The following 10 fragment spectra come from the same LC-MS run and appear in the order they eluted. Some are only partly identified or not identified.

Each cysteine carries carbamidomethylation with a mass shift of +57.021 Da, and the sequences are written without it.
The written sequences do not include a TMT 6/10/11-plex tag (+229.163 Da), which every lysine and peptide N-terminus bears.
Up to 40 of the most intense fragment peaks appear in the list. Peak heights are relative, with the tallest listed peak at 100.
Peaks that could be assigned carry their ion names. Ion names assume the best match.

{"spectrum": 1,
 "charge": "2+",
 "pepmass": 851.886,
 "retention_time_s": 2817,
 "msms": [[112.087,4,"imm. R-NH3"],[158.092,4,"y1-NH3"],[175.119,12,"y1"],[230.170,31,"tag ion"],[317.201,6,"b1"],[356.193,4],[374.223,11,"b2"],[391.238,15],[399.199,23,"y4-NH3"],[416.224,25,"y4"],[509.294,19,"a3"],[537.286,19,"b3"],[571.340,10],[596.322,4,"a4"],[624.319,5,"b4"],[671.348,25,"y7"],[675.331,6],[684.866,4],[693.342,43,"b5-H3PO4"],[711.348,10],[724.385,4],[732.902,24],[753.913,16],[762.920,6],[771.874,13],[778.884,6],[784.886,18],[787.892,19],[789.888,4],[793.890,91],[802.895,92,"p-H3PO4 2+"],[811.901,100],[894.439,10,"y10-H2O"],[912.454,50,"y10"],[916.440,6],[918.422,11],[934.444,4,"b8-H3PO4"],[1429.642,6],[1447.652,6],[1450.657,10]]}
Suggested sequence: SGYSS[Phospho]PGSPGTPGSR
ID confidence: 0.98
Mods: phosphorylation on S5
Chemical formula: C65[13C]4H109N19[15N]O28P
Explained intensity: 50%
Bonds covered: 8 of 14
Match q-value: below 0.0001
Protein match: Microtubule-associated protein tau (Mapt, P10637)
Residues: 487-501
Neutral mass: 1701.757 Da

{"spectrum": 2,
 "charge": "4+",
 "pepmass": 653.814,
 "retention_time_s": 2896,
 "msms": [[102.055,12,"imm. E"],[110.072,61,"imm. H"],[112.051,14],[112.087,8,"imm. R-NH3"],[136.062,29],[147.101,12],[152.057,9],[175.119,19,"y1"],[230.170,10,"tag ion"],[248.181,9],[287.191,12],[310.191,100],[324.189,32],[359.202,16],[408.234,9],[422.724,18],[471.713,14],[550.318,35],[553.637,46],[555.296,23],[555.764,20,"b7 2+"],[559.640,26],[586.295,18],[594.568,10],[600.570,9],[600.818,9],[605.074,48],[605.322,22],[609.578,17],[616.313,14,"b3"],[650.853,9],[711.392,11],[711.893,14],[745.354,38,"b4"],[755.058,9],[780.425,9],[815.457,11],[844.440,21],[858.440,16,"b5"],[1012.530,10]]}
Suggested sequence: EEQELHDIHS[Phospho]TRS[Phospho]KER
ID confidence: 0.45
Alternative assignments: EEQELHDIHS[Phospho]T[Phospho]RSKER 0.25; EEQELHDIHST[Phospho]RS[Phospho]KER 0.20
The peaks do not settle the modification site.
Protein match: Neuronal membrane glycoprotein M6-a (Gpm6a, P35802)
Residues: 258-273
Neutral mass: 2611.227 Da

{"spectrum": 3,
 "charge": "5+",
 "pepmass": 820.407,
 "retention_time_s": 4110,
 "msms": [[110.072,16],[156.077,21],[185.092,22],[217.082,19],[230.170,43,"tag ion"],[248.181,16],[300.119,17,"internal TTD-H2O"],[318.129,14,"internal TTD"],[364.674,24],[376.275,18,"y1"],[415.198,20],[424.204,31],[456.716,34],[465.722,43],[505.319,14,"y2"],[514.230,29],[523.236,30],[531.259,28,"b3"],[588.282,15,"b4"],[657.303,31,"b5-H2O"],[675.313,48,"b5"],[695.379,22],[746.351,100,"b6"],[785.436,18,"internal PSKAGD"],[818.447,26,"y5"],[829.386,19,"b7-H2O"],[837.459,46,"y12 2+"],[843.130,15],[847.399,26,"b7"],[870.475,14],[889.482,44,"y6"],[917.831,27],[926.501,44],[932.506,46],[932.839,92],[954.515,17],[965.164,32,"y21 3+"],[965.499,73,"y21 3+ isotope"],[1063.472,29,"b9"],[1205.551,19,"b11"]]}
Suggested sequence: EGDGSATTDAAPATS[Phospho]PKAEEPSKAGDAPSEEK
ID confidence: 0.75
Alternative assignments: EGDGSATTDAAPAT[Phospho]SPKAEEPSKAGDAPSEEK 0.10
The peaks do not settle the modification site.
Protein match: Neuromodulin (Gap43, P06837)
Residues: 82-113
Neutral mass: 4096.999 Da

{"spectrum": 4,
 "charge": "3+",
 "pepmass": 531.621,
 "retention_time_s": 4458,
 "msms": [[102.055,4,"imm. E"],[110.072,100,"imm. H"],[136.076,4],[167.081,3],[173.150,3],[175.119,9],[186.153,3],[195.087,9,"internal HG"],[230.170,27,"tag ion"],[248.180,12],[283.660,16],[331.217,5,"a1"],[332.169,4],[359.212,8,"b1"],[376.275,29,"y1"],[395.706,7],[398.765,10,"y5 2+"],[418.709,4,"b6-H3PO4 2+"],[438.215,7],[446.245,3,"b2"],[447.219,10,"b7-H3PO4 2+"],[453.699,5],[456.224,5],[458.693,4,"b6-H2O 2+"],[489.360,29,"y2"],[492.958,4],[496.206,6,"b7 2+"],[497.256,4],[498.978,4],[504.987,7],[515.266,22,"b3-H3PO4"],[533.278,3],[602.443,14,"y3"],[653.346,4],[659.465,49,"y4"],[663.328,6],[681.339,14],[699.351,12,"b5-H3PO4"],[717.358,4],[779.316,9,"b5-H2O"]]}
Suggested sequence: ESS[Phospho]PSHGLLK
ID confidence: 0.75
Alternative assignments: ESSPS[Phospho]HGLLK 0.20
The peaks do not settle the modification site.
Protein match: Deubiquitinating protein VCPIP1 (Vcpip1, Q8CDG3)
Residues: 995-1004
Neutral mass: 1591.841 Da

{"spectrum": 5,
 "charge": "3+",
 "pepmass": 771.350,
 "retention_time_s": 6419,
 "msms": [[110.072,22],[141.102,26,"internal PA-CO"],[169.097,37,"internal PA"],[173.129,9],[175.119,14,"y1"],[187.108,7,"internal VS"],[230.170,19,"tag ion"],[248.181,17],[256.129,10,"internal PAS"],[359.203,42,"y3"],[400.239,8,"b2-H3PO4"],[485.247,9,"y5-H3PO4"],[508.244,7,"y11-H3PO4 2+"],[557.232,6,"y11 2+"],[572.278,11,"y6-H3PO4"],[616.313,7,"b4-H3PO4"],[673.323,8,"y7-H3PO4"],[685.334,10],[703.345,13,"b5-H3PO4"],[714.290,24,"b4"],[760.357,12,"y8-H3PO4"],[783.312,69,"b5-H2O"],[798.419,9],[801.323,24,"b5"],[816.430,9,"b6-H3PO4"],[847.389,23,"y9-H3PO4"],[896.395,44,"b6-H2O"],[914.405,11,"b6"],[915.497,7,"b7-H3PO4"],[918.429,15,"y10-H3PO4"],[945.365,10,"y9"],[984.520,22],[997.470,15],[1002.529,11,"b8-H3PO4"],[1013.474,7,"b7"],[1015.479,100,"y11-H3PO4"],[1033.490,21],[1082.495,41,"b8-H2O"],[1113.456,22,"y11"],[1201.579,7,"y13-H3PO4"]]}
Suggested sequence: TS[Phospho]SESIVSVPASSTSGS[Phospho]PSR
ID confidence: 0.60
Alternative assignments: TSS[Phospho]ESIVSVPASSTSGS[Phospho]PSR 0.20; T[Phospho]SSESIVSVPASSTSGS[Phospho]PSR 0.15
The peaks do not settle the modification site.
Protein match: Actin-binding LIM protein 2 (Ablim2, Q8BL65)
Residues: 278-297
Neutral mass: 2311.028 Da

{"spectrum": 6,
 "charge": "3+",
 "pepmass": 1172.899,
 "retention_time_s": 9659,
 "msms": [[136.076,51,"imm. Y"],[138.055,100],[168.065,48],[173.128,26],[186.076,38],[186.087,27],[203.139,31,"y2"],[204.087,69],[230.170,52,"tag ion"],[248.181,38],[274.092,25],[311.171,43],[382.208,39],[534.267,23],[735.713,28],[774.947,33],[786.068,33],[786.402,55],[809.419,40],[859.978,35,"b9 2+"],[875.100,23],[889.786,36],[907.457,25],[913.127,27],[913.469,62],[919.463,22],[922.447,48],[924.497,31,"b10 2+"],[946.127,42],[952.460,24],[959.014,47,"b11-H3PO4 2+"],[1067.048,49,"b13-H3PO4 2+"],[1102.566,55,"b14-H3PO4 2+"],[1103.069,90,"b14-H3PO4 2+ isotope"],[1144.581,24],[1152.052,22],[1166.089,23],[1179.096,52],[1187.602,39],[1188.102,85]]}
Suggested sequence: KDKEETEGNES[Phospho]SEATS[Phospho]PVNAIYSLA
ID confidence: 0.50
Alternative assignments: KDKEETEGNES[Phospho]SEATSPVNAIYS[Phospho]LA 0.15; KDKEETEGNESS[Phospho]EATS[Phospho]PVNAIYSLA 0.10; KDKEETEGNES[Phospho]SEAT[Phospho]SPVNAIYSLA 0.05
The peaks do not settle the modification site.
Neutral mass: 3515.675 Da

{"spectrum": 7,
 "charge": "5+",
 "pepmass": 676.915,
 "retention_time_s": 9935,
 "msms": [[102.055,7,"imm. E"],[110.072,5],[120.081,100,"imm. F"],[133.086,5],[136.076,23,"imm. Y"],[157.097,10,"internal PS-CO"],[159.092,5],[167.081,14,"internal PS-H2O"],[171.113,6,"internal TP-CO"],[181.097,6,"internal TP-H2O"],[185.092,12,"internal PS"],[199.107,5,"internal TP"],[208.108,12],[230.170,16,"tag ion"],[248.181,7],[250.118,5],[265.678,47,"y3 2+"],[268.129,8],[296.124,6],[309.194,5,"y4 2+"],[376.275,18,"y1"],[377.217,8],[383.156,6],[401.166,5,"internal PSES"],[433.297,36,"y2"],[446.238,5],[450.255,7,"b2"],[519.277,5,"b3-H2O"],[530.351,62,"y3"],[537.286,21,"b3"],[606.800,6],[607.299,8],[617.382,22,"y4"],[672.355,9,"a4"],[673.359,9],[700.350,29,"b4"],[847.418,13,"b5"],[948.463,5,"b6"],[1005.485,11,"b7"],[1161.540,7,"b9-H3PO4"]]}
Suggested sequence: GYSYFTGSS[Phospho]PPLS[Phospho]PSTPSESPTFSPGK
ID confidence: 0.15
Alternative assignments: GYSYFTGSS[Phospho]PPLSPSTPSES[Phospho]PTFSPGK 0.15; GYSYFTGSS[Phospho]PPLSPST[Phospho]PSESPTFSPGK 0.10; GYSYFTGS[Phospho]SPPLS[Phospho]PSTPSESPTFSPGK 0.05
The peaks do not settle the modification site.
Neutral mass: 3379.539 Da

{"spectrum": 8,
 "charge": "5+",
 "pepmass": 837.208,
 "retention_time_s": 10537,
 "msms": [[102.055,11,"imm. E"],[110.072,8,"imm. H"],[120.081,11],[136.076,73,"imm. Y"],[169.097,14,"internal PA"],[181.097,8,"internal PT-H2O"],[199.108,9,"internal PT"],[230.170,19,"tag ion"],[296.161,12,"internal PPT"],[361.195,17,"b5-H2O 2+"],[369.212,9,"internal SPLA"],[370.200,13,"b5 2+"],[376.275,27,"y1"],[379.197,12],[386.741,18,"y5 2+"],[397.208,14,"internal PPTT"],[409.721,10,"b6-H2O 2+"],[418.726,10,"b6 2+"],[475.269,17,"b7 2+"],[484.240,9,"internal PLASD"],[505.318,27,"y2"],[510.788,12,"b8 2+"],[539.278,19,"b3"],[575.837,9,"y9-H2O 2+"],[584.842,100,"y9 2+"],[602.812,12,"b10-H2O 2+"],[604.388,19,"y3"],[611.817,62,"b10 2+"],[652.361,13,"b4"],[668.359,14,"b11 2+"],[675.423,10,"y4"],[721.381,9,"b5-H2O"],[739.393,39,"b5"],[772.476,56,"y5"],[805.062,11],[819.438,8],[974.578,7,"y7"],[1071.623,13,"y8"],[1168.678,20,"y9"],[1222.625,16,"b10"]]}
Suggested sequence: GHDLSPLASDILTNTS[Phospho]GSMDEGDDYLPPTTPAVEK
ID confidence: 0.25
Alternative assignments: GHDLSPLASDILTNTSGS[Phospho]MDEGDDYLPPTTPAVEK 0.25; GHDLSPLASDILTNTSGSMDEGDDY[Phospho]LPPTTPAVEK 0.15; GHDLSPLASDILTNT[Phospho]SGSMDEGDDYLPPTTPAVEK 0.15
The peaks do not settle the modification site.
Neutral mass: 4181.004 Da

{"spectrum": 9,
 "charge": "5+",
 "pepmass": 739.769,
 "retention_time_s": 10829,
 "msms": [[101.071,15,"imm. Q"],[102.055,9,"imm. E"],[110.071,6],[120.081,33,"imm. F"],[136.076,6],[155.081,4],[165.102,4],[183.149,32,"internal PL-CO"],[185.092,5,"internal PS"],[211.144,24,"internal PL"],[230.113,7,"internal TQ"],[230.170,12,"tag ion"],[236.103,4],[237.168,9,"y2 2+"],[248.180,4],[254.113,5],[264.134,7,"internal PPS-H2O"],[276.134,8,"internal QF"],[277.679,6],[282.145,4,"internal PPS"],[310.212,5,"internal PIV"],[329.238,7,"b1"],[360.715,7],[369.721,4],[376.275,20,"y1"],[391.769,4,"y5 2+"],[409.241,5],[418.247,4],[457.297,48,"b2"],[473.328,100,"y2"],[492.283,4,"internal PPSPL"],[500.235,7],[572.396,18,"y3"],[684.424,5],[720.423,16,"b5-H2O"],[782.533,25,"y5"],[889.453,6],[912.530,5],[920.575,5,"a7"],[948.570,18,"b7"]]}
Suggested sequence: VQPPSPLPS[Phospho]SIDSNSS[Phospho]PEEATQFQPIVPK
ID confidence: 0.15
Alternative assignments: VQPPSPLPSS[Phospho]IDSNSS[Phospho]PEEATQFQPIVPK 0.15; VQPPSPLPSSIDS[Phospho]NSS[Phospho]PEEATQFQPIVPK 0.10; VQPPSPLPSSIDSNS[Phospho]S[Phospho]PEEATQFQPIVPK 0.10
The peaks do not settle the modification site.
Neutral mass: 3693.809 Da

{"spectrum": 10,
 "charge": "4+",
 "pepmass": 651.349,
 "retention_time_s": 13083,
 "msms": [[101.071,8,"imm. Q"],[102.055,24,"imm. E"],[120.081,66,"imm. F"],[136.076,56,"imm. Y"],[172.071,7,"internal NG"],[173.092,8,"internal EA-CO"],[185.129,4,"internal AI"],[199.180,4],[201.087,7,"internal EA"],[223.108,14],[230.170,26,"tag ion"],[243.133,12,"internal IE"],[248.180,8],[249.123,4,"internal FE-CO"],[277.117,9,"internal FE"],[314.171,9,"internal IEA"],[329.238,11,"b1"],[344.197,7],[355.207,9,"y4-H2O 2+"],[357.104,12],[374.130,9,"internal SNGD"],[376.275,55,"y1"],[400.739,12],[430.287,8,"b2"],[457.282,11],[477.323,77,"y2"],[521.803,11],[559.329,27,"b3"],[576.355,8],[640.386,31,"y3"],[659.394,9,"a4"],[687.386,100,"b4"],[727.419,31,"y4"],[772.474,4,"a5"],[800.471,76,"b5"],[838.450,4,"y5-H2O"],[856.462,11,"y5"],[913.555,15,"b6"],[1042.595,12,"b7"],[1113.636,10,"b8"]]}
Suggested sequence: VTEQLIEAISNGDFESYTK
ID confidence: 0.99
Mods: only the fixed ones
Chemical formula: C110[13C]8H186N24[15N]2O39
Explained intensity: 90%
Bonds covered: 13 of 18
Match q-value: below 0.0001
Protein match: Calcium/calmodulin-dependent protein kinase type II subunit alpha (Camk2a, P11798)
Residues: 353-371
Neutral mass: 2601.367 Da

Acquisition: Derived from Mus musculus. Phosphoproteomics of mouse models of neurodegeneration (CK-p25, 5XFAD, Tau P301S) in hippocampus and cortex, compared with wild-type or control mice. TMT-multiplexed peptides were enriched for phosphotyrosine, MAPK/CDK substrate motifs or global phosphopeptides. Sample details: method: TMT labelled, phosphopeptide enrichment, LC-MS/MS. Proteolytic enzyme: trypsin. Acquired with HCD fragmentation.